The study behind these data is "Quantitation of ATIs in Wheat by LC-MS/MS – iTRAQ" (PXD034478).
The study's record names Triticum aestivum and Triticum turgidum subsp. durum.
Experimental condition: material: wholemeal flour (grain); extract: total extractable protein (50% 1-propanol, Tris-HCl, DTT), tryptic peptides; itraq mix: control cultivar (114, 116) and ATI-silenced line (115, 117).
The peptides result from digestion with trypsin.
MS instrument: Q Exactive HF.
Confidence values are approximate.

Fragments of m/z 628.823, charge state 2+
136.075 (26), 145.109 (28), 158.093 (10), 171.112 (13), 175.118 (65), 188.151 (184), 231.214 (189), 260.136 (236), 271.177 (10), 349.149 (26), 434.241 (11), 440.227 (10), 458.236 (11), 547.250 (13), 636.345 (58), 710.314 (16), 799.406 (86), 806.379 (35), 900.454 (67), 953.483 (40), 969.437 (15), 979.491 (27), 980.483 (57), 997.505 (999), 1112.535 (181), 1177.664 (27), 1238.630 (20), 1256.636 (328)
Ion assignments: 175.118 y1 | 636.345 y5 | 799.406 y6 | 900.454 y7 | 997.505 y8 | 260.136 b1 | 458.236 b3 | 806.379 b6 | 969.437 b7 | 158.093 y1-NH3 | 271.177 y2-NH3 | 434.241 y3-NH3 | 979.491 y8-H2O | 980.483 y8-NH3 | 440.227 b3-H2O | 1256.636 parent | 349.149 int YGQ | 547.250 int PTYGQ | 710.314 int PTYGQY | 136.075 Imm-Y | 145.109 whole tag
Candidates, best first:
* [+144.1021]-DPTYGQYIR: confident, 99%
Chemical formula: C54[13C]3H85N14[15N]O17; Intensity explained: 77%; Stretches of unproven order: G5-Q6